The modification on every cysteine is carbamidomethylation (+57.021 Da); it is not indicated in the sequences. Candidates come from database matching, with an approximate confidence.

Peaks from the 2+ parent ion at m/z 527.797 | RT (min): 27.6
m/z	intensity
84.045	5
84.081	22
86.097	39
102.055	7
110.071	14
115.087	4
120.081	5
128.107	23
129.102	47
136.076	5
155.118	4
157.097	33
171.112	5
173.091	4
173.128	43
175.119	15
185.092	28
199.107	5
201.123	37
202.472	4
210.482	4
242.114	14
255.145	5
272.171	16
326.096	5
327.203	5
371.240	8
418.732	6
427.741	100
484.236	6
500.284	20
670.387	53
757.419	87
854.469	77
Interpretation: VTPSGLEVPR 0.99
PTMs: none; Chemical formula: C46H79N13O15; Backbone bonds with an ion: 7 of 9; Organism: Caulobacter vibrioides; Observed mass: 1053.579 Da; Order taken from the database: V1-T2, G5-L6
Matched peaks: y8++ at 427.74, y7 at 757.42, y8 at 854.47, y6 at 670.39, a2 at 173.13, Imm-L/I at 86.10, b2 at 201.12, internal PS-CO at 157.10, internal PS at 185.09, y4 at 500.28, y2 at 272.17, y1 at 175.12, internal PSG at 242.11, y3 at 371.24, Imm-E at 102.06, y8-H2O++ at 418.73, internal PSGLE at 484.24, y2-NH3 at 255.15, Imm-E-H2O at 84.05, internal TP at 199.11, internal GL at 171.11

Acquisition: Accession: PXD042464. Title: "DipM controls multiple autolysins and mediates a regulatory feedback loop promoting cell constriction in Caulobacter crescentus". Taxon: Caulobacter vibrioides. Formaldehyde-crosslinked cells grown in M2G with xylose were lysed (French press, Triton X-100), anti-FLAG magnetic bead pull-down, on-bead trypsin digestion, C18 cleanup, LC-MS/MS on Q Exactive Plus. Experimental condition: strain: NA1000 derivative; material: cells; extract: anti-FLAG co-immunoprecipitation after formaldehyde crosslinking. Peptides were produced with trypsin as the protease. How were the spectra acquired? On Q Exactive Plus, using HCD.